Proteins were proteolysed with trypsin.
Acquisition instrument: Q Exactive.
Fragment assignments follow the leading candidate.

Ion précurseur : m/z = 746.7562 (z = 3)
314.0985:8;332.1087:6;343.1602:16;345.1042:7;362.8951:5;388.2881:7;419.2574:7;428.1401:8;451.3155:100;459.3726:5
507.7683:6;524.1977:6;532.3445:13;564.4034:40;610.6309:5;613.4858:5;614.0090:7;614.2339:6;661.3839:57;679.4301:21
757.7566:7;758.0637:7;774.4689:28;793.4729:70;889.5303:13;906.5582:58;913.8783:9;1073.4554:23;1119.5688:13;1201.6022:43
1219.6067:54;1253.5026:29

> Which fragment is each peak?
y1	451.3155
y4	793.4729
y5	906.5582
b3	661.3839
b8	1219.6067
b8-H2O	1201.6022
y2	564.4034
b4	774.4689
y3	679.4301
int LND	343.1602
b2	532.3445
y5-NH3	889.5303
int DDT-H2O	314.0985
int NDD	345.1042
b1	419.2574
int DDT	332.1087

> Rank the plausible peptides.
{"(tmtpro)-NLELNDDTILNDIK(tmtpro)": "99%"}